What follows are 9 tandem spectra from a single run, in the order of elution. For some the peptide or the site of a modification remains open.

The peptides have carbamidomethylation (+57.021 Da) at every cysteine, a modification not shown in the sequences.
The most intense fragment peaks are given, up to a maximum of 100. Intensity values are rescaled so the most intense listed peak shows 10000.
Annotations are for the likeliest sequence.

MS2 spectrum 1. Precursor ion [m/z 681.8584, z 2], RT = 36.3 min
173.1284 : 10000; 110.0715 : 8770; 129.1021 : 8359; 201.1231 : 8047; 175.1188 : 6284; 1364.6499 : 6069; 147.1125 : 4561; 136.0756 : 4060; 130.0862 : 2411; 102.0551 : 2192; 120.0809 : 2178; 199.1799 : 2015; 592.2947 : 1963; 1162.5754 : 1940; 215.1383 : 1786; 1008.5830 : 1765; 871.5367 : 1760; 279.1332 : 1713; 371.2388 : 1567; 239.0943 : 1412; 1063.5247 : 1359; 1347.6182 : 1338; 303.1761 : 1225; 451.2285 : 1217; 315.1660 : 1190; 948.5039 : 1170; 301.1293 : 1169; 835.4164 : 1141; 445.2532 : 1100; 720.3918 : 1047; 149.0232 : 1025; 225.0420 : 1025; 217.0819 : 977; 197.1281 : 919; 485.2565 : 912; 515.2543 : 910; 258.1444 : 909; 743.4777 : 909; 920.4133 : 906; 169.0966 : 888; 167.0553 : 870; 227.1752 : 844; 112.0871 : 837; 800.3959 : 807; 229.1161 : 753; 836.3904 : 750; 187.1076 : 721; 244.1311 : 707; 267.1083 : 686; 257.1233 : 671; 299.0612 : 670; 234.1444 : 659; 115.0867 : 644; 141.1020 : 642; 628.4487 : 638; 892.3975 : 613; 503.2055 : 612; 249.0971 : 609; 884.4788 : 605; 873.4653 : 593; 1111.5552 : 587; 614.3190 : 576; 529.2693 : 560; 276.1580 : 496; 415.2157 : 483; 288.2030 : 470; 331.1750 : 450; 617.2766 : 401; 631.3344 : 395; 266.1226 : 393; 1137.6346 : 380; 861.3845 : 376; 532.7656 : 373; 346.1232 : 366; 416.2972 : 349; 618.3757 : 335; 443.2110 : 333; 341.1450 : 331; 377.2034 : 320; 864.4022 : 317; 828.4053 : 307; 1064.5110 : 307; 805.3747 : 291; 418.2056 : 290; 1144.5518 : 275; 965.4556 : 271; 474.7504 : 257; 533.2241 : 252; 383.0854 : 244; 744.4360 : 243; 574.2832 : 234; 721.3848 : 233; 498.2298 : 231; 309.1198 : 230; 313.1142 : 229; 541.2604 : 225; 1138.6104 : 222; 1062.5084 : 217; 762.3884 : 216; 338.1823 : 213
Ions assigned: {"102.0551": "E immonium", "129.1021": "y1-H2O", "130.0862": "y1-NH3", "147.1125": "y1", "173.1284": "a2", "201.1231": "b2", "258.1444": "y2-H2O", "276.1580": "y2", "377.2034": "y3", "415.2157": "b4", "418.2056": "y7^2+", "443.2110": "internal-VDLD", "474.7504": "y8^2+", "485.2565": "b9-NH3^2+", "574.2832": "y5-H2O", "592.2947": "y5", "720.3918": "y6", "835.4164": "y7", "948.5039": "y8", "1063.5247": "y9", "1162.5754": "y10"}
Best hit: SIVDLDKSQTEK
Confidence in the match: very high
Runners-up: none close
Calculated mass: 1361.7038 Da
Protein match: SBF2 domain-containing protein (A0A3Q0KMZ7)
Location: 132-143
Order not fixed by the main ion series: S1-I2, S8-Q9

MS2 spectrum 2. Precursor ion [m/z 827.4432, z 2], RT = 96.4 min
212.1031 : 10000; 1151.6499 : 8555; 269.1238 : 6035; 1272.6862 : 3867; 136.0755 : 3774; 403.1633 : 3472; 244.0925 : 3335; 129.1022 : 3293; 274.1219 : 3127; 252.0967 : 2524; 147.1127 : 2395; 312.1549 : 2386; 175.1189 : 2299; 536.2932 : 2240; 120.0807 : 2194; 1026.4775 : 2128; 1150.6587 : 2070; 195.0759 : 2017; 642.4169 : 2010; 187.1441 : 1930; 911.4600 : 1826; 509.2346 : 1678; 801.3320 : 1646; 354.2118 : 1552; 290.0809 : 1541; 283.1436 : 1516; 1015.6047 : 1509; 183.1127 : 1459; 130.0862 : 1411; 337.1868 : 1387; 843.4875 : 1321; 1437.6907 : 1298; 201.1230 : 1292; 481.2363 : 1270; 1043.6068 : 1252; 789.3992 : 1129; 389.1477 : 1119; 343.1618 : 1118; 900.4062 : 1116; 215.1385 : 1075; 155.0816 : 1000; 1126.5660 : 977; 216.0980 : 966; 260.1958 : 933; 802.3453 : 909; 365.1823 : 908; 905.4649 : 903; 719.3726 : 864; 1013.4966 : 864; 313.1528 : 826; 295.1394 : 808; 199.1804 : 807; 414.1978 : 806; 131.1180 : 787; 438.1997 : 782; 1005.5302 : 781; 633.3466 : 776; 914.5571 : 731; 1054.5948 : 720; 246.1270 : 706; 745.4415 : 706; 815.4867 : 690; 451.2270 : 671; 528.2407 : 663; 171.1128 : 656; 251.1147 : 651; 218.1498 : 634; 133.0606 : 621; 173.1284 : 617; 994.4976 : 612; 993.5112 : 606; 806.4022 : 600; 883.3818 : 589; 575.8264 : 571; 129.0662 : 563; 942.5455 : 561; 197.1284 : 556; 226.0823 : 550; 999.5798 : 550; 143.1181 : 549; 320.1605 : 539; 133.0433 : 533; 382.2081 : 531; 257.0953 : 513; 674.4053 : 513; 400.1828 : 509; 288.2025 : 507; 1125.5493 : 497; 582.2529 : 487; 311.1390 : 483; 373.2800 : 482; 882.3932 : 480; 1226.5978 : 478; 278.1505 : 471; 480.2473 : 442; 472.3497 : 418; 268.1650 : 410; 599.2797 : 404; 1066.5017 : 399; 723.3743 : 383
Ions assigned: {"129.1022": "y1-H2O", "130.0862": "y1-NH3", "147.1127": "y1", "195.0759": "b2-NH3", "212.1031": "b2", "251.1147": "b3-H2O", "252.0967": "b3-NH3", "260.1958": "y2", "268.1650": "internal-PGI", "269.1238": "b3", "354.2118": "a4", "365.1823": "b4-NH3", "373.2800": "y3", "382.2081": "b4", "400.1828": "internal-PSTN", "472.3497": "y4", "528.2407": "internal-PSTNQ", "536.2932": "y10-NH3^2+", "599.2797": "internal-PSTNQA", "674.4053": "y6", "745.4415": "y7", "1272.6862": "y12"}
Best hit: NPGIPSTNQASDVLLK
Confidence in the match: very high
Runners-up: none close
Calculated mass: 1652.8733 Da
Protein match: U1-type domain-containing protein (A0A5K4F754)
Location: 60-75
Order not fixed by the main ion series: N1-P2, P5-Q9, S11-D12
Looks chimeric with: RPAPNPPIVTPNTVDSTQISGYR [z=3] - y1 175.1189, b6 633.3466, y6 723.3743, b8 843.4875, y8 911.4600, b9 942.5455, y9 1026.4775, y10 1125.5493, y11 1226.5978, y13 1437.6907

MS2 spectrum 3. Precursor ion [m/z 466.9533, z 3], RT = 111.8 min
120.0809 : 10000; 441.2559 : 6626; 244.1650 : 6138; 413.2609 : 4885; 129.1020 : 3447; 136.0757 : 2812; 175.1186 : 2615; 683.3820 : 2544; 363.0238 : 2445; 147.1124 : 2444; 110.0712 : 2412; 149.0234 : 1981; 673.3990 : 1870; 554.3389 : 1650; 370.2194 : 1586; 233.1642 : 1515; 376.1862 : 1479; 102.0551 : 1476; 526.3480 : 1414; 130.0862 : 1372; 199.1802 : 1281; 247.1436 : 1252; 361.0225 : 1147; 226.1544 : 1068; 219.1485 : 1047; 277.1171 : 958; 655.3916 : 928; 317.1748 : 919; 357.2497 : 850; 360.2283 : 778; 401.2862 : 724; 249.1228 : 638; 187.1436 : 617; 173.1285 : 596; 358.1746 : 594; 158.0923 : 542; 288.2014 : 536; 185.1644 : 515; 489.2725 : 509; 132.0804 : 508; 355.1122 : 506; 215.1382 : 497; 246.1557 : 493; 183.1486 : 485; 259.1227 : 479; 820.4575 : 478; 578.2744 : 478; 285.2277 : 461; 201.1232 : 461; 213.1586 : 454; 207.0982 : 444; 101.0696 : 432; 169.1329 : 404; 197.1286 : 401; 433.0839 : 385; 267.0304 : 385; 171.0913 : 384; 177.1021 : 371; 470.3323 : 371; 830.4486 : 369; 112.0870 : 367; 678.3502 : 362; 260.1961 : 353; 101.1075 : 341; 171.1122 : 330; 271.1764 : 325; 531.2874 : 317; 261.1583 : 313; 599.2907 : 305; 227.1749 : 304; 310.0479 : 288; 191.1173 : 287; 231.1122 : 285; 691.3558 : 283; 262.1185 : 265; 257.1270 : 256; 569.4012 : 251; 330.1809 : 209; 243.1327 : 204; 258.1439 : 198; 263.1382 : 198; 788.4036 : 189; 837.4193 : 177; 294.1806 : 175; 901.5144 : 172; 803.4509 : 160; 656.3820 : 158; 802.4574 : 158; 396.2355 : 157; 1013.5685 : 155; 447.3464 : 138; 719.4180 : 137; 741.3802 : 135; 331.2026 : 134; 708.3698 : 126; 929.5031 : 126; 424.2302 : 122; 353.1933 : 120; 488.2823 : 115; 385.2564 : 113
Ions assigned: {"101.1075": "K immonium", "102.0551": "E immonium", "112.0870": "R-NH3 immonium", "120.0809": "b2-NH3^2+", "129.1020": "y1-H2O", "130.0862": "y1-NH3", "147.1124": "y1", "177.1021": "b3-NH3^2+", "226.1544": "y2-H2O", "244.1650": "y2", "353.1933": "b3-NH3", "357.2497": "y3", "358.1746": "internal-EFV-H2O", "360.2283": "internal-FVI", "370.2194": "b3", "376.1862": "internal-EFV", "413.2609": "a4", "424.2302": "b4-NH3", "441.2559": "b4", "470.3323": "y4", "489.2725": "internal-IEFV", "526.3480": "a5", "554.3389": "b5", "569.4012": "y5", "655.3916": "a6", "683.3820": "b6", "802.4574": "a7", "830.4486": "b7"}
Best hit: RVNAIEFVIIPK
Confidence in the match: very high
Runners-up: none close
Calculated mass: 1397.8395 Da
Protein match: Putative atp synthase subunit d (G4VGY6)
Location: 170-181
Order not fixed by the main ion series: R1-N3

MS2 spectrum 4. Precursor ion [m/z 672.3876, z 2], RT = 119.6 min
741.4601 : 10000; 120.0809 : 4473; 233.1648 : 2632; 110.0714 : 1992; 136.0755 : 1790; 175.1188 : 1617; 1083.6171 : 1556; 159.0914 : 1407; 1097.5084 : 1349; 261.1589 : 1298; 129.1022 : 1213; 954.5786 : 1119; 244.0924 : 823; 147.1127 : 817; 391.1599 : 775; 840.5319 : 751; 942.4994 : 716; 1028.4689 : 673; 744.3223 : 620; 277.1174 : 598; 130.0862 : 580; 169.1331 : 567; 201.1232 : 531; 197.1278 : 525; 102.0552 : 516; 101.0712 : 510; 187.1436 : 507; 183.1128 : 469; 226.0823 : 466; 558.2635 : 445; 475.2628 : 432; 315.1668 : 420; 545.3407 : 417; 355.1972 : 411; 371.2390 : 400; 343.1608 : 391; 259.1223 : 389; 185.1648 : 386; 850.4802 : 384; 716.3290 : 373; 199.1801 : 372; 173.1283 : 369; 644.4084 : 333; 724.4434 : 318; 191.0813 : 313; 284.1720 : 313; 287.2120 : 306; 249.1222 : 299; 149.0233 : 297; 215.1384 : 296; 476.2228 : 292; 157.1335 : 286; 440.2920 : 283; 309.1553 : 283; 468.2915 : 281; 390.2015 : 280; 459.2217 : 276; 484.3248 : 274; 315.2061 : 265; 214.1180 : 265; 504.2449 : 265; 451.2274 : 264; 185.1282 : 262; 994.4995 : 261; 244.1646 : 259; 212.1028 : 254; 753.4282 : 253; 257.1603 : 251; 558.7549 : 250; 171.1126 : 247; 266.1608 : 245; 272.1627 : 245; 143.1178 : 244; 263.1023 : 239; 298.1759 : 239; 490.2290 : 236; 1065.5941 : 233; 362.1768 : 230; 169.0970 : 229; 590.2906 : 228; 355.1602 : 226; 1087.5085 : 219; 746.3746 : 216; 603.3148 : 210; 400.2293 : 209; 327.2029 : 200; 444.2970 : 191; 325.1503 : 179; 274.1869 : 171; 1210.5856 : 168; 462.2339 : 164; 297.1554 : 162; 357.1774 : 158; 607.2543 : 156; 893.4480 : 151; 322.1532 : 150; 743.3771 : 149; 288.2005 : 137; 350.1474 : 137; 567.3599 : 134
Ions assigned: {"102.0552": "E immonium", "120.0809": "F immonium", "143.1178": "internal-GI-CO", "169.1331": "internal-VP-CO", "171.1126": "internal-GI", "173.1283": "internal-VT-CO", "175.1188": "y1", "183.1128": "internal-VT-H2O", "197.1278": "internal-VP", "201.1232": "internal-VT", "214.1180": "internal-NV", "226.0823": "internal-EN-H2O", "233.1648": "a2", "244.0924": "internal-EN", "249.1222": "internal-FE-CO", "257.1603": "y2-NH3", "261.1589": "b2", "272.1627": "internal-TGI", "274.1869": "y2", "277.1174": "internal-FE", "298.1759": "internal-PVT", "325.1503": "internal-ENV-H2O", "343.1608": "internal-ENV", "355.1972": "internal-PVTG", "371.2390": "y7^2+", "390.2015": "b3", "391.1599": "internal-FEN", "444.2970": "y4", "490.2290": "internal-FENV", "504.2449": "b4", "545.3407": "y5", "603.3148": "b5", "644.4084": "y6", "724.4434": "y7-NH3", "741.4601": "y7", "840.5319": "y8", "954.5786": "y9", "1065.5941": "y10-H2O", "1083.6171": "y10"}
Best hit: LFENVPVTGIVR
Confidence in the match: very high
Runners-up: none close
Calculated mass: 1342.7609 Da
Protein match: Transmembrane protein (A0A3Q0KSY7)
Location: 293-304
Order not fixed by the main ion series: L1-F2, G9-I10

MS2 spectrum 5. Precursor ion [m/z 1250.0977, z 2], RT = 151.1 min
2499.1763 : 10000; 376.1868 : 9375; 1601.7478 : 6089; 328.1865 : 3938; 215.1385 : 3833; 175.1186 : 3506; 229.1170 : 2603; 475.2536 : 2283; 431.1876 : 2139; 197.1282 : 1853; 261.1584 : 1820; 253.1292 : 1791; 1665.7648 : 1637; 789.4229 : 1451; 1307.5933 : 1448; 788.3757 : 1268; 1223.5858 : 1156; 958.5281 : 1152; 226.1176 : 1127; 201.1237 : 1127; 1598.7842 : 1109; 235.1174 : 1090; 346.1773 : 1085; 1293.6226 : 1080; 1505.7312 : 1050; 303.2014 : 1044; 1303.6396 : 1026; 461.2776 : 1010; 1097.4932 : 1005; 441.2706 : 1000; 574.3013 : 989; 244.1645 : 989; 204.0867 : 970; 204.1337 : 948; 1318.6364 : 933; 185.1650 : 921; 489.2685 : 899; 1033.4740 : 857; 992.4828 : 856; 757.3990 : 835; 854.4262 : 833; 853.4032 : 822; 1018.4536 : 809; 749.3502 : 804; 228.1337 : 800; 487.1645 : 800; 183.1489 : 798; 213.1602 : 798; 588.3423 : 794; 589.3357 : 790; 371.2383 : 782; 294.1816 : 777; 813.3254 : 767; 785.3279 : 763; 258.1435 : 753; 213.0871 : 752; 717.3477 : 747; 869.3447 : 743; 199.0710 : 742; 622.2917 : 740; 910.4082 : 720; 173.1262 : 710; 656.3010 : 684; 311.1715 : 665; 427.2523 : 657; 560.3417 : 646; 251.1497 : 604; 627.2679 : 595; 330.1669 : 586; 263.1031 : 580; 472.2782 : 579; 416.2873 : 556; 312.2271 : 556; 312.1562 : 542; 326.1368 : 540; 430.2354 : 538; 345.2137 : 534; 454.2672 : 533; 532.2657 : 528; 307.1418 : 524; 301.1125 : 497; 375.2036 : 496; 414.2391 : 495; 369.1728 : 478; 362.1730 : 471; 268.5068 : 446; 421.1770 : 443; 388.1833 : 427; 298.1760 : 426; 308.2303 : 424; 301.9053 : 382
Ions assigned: {"204.1337": "y2", "261.1584": "b2", "303.2014": "y3", "376.1868": "b3", "416.2873": "y4", "461.2776": "a4", "489.2685": "b4", "560.3417": "a5", "588.3423": "b5", "1601.7478": "y18-CH4SO", "1665.7648": "y18", "2499.1763": "precursor"}
Best hit: LFDLVVM[Oxidation]PGGMGGSNAM[Oxidation]ASSELVGK
Confidence in the match: low
Runners-up: LFDLVVM[Oxidation]PGGM[Oxidation]GGSNAMASSELVGK [low]
Positional isomers that this scan does not fully resolve.
Protein match: Family C56 non-peptidase homologue (C56 family) (G4VDR4)
Location: 64-88

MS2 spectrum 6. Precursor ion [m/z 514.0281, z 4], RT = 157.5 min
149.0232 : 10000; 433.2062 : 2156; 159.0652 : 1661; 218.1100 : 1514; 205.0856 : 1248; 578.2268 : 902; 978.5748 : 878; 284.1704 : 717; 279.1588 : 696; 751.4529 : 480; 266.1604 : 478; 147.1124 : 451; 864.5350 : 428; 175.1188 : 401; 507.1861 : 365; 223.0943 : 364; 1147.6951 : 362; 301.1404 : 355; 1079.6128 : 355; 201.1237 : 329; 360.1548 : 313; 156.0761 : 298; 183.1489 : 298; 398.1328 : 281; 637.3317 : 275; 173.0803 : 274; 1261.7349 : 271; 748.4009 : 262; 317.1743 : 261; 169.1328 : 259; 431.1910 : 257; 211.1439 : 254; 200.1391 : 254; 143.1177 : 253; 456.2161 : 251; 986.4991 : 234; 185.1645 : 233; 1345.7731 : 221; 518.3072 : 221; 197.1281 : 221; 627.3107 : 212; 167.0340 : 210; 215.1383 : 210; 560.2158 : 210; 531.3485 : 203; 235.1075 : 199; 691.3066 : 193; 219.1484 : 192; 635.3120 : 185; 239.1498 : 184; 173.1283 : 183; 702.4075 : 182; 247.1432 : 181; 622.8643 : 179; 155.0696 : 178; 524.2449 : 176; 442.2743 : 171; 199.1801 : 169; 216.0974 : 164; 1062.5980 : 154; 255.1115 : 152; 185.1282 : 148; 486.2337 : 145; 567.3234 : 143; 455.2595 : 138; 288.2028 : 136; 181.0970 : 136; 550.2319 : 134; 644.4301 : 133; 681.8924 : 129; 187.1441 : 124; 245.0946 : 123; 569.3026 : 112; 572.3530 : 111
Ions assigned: {"147.1124": "y1", "181.0970": "b2-CH4SO", "245.0946": "b2", "266.1604": "y2-H2O", "284.1704": "y2", "456.2161": "y4", "507.1861": "b4", "550.2319": "a5", "560.2158": "b5-H2O", "569.3026": "y5", "578.2268": "b5", "622.8643": "y11-NH3^2+", "627.3107": "b6-CH4SO", "681.8924": "y12^2+", "691.3066": "b6", "1147.6951": "y10", "1261.7349": "y11"}
Best hit: M[Oxidation]PFDALTNLVRPIIGDHK
Confidence in the match: high
Runners-up: none close
Calculated mass: 2052.0826 Da
Protein match: NADH dehydrogenase [ubiquinone] 1 beta subcomplex subunit 6 (G4VSL8)
Location: 99-116
Order not fixed by the main ion series: M1-P2, F3-D4, L9-I13, G15-D16

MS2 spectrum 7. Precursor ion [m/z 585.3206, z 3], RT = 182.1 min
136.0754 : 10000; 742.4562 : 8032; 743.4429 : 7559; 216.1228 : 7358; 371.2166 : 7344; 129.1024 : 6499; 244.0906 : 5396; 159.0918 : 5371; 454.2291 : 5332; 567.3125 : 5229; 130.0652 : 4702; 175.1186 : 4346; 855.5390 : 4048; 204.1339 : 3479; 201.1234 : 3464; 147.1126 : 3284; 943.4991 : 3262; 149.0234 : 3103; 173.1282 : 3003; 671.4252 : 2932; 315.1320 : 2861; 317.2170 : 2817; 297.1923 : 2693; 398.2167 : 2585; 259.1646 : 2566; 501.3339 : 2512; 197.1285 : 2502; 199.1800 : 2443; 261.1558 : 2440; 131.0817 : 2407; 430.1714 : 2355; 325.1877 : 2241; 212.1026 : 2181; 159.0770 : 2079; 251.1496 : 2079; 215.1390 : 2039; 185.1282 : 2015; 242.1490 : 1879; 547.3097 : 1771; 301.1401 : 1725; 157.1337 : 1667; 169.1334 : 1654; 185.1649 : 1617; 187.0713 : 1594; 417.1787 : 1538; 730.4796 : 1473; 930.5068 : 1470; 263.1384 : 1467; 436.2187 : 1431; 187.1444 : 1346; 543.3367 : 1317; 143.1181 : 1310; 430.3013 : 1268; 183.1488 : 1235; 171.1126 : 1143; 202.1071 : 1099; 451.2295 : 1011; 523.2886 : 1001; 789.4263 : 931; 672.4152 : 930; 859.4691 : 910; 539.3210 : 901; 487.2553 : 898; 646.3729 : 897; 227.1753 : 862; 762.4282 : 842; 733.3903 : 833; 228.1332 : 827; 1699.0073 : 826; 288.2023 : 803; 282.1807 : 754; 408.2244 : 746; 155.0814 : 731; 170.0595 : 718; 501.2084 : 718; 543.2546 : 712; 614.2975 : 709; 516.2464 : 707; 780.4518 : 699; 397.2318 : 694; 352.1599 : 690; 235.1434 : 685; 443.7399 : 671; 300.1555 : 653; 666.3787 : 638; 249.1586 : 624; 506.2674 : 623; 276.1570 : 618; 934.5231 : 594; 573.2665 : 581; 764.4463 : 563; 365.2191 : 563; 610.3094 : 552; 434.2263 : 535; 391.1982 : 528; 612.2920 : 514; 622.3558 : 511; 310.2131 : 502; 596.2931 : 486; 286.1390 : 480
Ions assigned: {"129.1024": "y1-H2O", "131.0817": "a2", "147.1126": "y1", "159.0770": "b2", "159.0918": "W immonium", "204.1339": "y2", "228.1332": "a3", "317.2170": "y3", "352.1599": "b5-H2O", "430.3013": "y4", "501.3339": "y5", "612.2920": "b7", "789.4263": "y16-H2O^2+", "859.4691": "y8", "930.5068": "y9"}
Best hit: SAPGGIELVADGWAIIGK
Confidence in the match: high
Runners-up: none close
Calculated mass: 1752.9410 Da
Protein match: Asparagine--tRNA ligase, cytoplasmic (G4LWW1)
Location: 189-206
Order not fixed by the main ion series: S1-A2, P3-E7, L8-V9, D11-W13

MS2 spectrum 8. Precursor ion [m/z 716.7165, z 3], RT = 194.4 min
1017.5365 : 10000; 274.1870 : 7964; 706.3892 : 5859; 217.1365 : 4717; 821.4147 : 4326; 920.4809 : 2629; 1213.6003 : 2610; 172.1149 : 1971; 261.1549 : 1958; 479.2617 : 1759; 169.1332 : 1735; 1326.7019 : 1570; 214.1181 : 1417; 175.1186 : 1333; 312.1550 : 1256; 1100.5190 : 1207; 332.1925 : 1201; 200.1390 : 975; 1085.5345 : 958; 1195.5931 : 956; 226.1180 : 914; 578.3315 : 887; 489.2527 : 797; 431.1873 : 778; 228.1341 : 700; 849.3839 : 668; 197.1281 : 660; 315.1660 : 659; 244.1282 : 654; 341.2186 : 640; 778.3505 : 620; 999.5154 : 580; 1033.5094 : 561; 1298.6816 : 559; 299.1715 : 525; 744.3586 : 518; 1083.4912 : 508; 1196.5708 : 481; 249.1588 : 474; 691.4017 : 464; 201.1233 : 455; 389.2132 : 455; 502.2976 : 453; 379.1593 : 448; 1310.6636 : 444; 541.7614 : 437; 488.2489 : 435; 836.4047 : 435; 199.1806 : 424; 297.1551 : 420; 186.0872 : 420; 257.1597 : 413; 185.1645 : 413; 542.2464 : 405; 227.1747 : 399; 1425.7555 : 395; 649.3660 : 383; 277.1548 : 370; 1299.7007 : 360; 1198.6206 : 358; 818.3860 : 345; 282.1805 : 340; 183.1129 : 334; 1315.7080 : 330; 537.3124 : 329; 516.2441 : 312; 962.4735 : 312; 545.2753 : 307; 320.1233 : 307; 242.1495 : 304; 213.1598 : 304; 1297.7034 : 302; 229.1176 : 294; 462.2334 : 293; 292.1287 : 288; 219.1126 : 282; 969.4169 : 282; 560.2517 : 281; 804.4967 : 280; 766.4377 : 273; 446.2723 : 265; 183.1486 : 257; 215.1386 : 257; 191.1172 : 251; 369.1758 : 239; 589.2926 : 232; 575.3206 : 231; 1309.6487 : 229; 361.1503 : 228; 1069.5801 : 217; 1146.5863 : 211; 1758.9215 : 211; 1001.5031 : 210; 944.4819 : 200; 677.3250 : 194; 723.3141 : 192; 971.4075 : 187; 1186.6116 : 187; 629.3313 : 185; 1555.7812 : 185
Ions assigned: {"217.1365": "a2", "244.1282": "y2-NH3", "261.1549": "y2", "315.1660": "y3-NH3", "332.1925": "y3", "462.2334": "y4-NH3", "479.2617": "y4", "578.3315": "y5", "691.4017": "y6", "766.4377": "y13^2+", "804.4967": "y7", "944.4819": "b16^2+", "1001.5031": "b17^2+", "1758.9215": "y15-NH3"}
Best hit: MLQEDELRDTLLLVFANK
Confidence in the match: high
Runners-up: none close
Calculated mass: 2147.1296 Da
Protein match: ADP-ribosylation factor (A0A3Q0KE19)
Location: 110-127
Order not fixed by the main ion series: M1-D5, E6-L11
Looks chimeric with: GGVMSQYLANLPVDGFIDVR [z=3] - y1 175.1186, b3 214.1181, y2 274.1870, y3 389.2132, y4 502.2976, b6 560.2517, y5 649.3660, y6 706.3892, b7 723.3141, y7 821.4147, y8 920.4809, y9 1017.5365

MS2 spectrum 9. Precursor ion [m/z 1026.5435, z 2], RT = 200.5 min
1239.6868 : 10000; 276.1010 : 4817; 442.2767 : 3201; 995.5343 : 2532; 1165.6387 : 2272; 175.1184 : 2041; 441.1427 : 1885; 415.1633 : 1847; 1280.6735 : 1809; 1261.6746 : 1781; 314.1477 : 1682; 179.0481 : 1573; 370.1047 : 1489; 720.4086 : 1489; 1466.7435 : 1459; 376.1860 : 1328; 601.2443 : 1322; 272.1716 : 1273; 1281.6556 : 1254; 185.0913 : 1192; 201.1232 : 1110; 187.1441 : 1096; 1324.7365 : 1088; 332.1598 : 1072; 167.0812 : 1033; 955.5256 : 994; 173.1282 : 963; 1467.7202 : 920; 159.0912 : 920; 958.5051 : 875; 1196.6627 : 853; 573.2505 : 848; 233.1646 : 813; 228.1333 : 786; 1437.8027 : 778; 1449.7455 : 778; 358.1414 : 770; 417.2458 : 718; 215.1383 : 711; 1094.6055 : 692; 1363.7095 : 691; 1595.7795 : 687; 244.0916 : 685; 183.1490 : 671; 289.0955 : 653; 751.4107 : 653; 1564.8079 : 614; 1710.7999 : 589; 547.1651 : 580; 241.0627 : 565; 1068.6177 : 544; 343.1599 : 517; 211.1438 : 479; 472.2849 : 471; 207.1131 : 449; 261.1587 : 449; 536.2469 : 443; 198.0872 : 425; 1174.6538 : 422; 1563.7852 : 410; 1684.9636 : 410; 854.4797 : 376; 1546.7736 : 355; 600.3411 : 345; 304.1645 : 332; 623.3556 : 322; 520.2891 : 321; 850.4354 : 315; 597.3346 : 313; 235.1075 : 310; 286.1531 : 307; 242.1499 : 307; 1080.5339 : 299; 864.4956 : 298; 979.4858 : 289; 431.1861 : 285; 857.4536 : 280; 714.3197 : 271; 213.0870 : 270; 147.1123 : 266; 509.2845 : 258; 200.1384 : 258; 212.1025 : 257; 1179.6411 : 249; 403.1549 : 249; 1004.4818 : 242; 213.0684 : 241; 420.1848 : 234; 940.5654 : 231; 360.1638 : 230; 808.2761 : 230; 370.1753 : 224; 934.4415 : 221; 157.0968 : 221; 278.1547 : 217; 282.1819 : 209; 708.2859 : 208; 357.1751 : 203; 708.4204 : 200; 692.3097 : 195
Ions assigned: {"175.1184": "y1", "233.1646": "a2", "261.1587": "b2", "272.1716": "y2", "376.1860": "b3", "472.2849": "y4", "600.3411": "y5", "940.5654": "y8", "1174.6538": "y10", "1261.6746": "y11", "1449.7455": "y13", "1546.7736": "y14-NH3", "1563.7852": "y14"}
Best hit: LFDLNSTSFSNLLQSLPR
Confidence in the match: high
Runners-up: none close
Calculated mass: 2051.0688 Da
Order not fixed by the main ion series: L1-F2, S6-T7, F9-S10, N11-L13, S15-L16

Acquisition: Taxonomy: Schistosoma mansoni. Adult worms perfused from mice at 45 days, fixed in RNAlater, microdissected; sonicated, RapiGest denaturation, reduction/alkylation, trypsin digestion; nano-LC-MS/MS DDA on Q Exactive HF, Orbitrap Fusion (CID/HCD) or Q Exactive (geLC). Conditions of this sample: material: male head; time: adult, 45 days after mouse infection; sex: male. Protease for the digest: trypsin.